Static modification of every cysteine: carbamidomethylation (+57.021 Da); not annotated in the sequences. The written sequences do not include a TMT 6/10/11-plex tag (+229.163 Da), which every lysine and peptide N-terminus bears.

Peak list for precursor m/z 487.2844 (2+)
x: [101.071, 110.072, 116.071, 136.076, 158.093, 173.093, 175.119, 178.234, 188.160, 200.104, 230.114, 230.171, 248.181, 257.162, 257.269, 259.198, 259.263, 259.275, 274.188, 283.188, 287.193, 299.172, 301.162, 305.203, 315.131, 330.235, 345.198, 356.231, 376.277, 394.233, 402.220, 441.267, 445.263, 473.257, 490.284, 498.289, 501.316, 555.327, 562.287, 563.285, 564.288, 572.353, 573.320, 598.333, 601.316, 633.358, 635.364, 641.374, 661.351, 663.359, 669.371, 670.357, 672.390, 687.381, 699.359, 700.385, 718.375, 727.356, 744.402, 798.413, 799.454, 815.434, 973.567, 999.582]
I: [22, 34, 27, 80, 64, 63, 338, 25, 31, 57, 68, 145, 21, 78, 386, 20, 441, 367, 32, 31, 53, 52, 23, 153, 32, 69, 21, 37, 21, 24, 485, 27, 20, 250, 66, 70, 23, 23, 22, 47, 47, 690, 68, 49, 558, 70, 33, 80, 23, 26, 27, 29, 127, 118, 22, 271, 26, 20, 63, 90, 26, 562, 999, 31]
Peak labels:
| m/z | ion |
|---|---|
| 101.07 | immonium Q |
| 158.09 | y1-17 |
| 175.12 | y1 |
| 230.17 | tag ion |
| 257.16 | y2-17 |
| 259.20 | a1 |
| 274.19 | y2 |
| 287.19 | b1 |
| 299.17 | int. AQV |
| 315.13 | int. N(deam)AQ |
| 356.23 | y3-17 |
| 402.22 | b2 |
| 445.26 | a3 |
| 473.26 | b3 |
| 501.32 | y4 |
| 555.33 | y5-17 |
| 572.35 | y5 |
| 573.32 | a4 |
| 601.32 | b4 |
| 670.36 | y6-17 |
| 672.39 | a5 |
| 687.38 | y6 |
| 700.39 | b5 |
| 799.45 | b6 |
| 973.57 | parent |
Putative peptide: GN(deam)AQVVR [0.99]
PTMs: deamidation on N2
Elemental formula: C38[13C]4H73N12[15N]O13
Precursor mass error: -1.3 ppm
Explained intensity: 58%
Bonds covered: 6 of 6
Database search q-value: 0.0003
Protein's organism: Bacillus subtilis
Order taken from the database: none

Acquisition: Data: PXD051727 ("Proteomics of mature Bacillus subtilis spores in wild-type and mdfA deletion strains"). The specimen is from Bacillus subtilis PY79. The study asks how metabolic differentiation during sporulation, which depends on the mdfA (yjbA) gene, affects the proteome of mature Bacillus subtilis spores. Wild-type and mdfA deletion spores were labelled with two TMT10plex tags (129C and 130N), combined, and split into eight high-pH reversed-phase fractions. Sample conditions: strain: PY79; material: mature spores; extract: high pH reversed-phase peptide fraction; fraction: 1. Enzyme used for proteolysis: trypsin. Acquisition was done on Orbitrap Fusion.